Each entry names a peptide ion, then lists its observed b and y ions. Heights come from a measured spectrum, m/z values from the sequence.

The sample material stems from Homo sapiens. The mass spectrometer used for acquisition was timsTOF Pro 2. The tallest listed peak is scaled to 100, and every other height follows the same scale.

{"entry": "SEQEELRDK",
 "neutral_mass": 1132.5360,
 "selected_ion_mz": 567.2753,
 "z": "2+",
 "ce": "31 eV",
 "mz_values": [217.082,418.241,474.183,531.325,660.367,789.410,872.411,917.469],
 "intensity_values": [72,100,73,49,83,36,49,31],
 "label": ["b2","y3","b4","y4","y5","y6","b7","y7"]}

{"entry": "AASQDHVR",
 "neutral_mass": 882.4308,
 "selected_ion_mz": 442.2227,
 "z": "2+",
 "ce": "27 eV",
 "mz_values": [274.187,411.246,526.273,654.332,709.326,741.364,812.401],
 "intensity_values": [46,100,86,50,22,100,52],
 "label": ["y2","y3","y4","y5","b7","y6","y7"]}

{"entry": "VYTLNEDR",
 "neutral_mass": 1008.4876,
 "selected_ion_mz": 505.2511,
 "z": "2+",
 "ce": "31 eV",
 "mz_values": [290.146,364.187,419.188,477.271,533.231,646.315,747.363,910.427],
 "intensity_values": [12,15,17,17,40,74,100,25],
 "label": ["y2","b3","y3","b4","y4","y5","y6","y7"]}

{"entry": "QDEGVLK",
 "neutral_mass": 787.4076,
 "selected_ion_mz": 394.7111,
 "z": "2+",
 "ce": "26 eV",
 "mz_values": [260.197,359.265,416.287,430.157,529.225,545.329,660.356],
 "intensity_values": [100,21,97,22,30,32,28],
 "label": ["y2","y3","y4","b4","b5","y5","y6"]}

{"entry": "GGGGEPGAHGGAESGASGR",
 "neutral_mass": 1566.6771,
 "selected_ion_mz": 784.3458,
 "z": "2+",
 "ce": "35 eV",
 "mz_values": [358.136,512.210,534.263,583.247,663.306,720.306,734.343,791.364,848.386,985.445,1034.429,1336.551],
 "intensity_values": [73,37,36,75,100,78,69,44,78,17,17,22],
 "label": ["b5","b7","y6","b8","y7","b9","y8","y9","y10","y11","b13","b17"]}

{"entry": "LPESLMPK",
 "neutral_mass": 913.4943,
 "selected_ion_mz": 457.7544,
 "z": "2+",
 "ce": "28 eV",
 "mz_values": [244.166,375.206,427.219,488.290,575.322,704.365,768.396,801.417],
 "intensity_values": [68,63,73,100,93,66,78,73],
 "label": ["y2","y3","b4","y4","y5","y6","b7","y7"]}

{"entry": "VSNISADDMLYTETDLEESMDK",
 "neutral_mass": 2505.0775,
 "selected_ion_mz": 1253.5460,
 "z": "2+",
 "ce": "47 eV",
 "mz_values": [262.140,301.151,393.180,414.235,480.212,501.267,572.304,609.255,687.331,738.297,802.358,851.382,933.398,966.408,1046.482,1067.456,1196.499,1209.546,1297.546,1310.593,1460.610],
 "intensity_values": [44,100,48,57,33,45,22,37,40,44,45,23,38,23,33,36,43,25,25,25,10],
 "label": ["y2","b3","y3","b4","y4","b5","b6","y5","b7","y6","b8","y7","b9","y8","b10","y9","y10","b11","y11","b12","y12"]}

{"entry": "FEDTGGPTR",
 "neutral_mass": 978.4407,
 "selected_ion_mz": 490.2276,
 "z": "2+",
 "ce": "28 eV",
 "mz_values": [392.145,430.241,487.262,588.310,703.337,832.380],
 "intensity_values": [9,34,27,33,100,29],
 "label": ["b3","y4","y5","y6","y7","y8"]}

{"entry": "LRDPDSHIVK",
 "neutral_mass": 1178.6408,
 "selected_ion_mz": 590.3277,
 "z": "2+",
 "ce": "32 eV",
 "mz_values": [385.219,597.299,684.331,795.436,821.390],
 "intensity_values": [43,55,47,100,84],
 "label": ["b3","b5","b6","y7","b7"]}

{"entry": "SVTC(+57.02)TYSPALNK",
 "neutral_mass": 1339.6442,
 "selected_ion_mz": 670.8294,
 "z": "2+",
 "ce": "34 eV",
 "mz_values": [261.156,288.155,374.240,445.277,448.186,542.330,549.234,629.362,792.425,799.329,893.473,1053.503,1154.551],
 "intensity_values": [67,10,39,56,39,100,10,51,37,36,49,22,19],
 "label": ["y2","b3","y3","y4","b4","y5","b5","y6","y7","b7","y8","y9","y10"]}